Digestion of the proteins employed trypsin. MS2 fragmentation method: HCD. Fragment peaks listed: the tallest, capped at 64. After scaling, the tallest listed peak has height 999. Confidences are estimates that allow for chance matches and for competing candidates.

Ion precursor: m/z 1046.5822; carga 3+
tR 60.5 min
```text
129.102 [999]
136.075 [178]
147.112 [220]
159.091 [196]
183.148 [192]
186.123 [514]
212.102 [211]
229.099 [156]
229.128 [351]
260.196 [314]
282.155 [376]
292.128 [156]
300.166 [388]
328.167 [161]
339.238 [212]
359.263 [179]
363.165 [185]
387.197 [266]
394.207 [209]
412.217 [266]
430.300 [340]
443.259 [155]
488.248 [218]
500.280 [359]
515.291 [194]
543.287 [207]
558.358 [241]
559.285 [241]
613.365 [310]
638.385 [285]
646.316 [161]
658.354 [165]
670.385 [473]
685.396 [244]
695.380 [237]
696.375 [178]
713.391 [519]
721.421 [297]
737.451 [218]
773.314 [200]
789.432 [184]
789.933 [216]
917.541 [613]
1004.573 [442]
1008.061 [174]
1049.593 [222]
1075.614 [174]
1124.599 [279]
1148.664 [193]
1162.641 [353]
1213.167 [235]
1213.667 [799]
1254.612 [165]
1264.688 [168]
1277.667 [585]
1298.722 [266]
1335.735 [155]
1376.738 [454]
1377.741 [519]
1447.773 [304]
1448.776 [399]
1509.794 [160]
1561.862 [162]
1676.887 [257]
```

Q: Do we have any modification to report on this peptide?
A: Yes, namely carbamylation on the N-terminus.

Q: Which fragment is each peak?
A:
y1 147.112
y2 260.196
y3 359.263
y4 430.300
y5 558.358
y6 721.421
y8 917.541
y9 1004.573
y10 1075.614
y11 1162.641
y12 1277.667
y13 1376.738
y14 1447.773
y24++ 1213.167
b2 229.128
b3 300.166
b4 387.197
b6 543.287
b8 713.391
b13 1124.599
b17++ 789.432
y1-H2O 129.102
b2-NH3 212.102
b3-H2O 282.155
b8-H2O 695.380
a6 515.291
a8 685.396
internal-YQ 292.128
internal-PIK 339.238
internal-YQA 363.165
internal-PGGSL 412.217
internal-PVYQ 488.248
internal-PVYQA 559.285
internal-PIKDLA 638.385
internal-PVYQAV 658.354
Imm-Y 136.075
b17++ 13C 789.933
y13 13C 1377.741
y14 13C 1448.776

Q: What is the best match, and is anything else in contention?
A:
- [Carbamyl]-GKASGVGLPGGSLPIKDLAVDSASPVYQAVIK (prob. 0.99)

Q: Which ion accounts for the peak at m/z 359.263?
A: The m/z 359.263 peak is y3, meaning the last 3 residues (VIK), charge 1+.

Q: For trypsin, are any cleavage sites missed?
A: 2 left uncut: after K2 and K16.

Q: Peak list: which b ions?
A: b2, b3, b4, b6, b8, b13 and b17.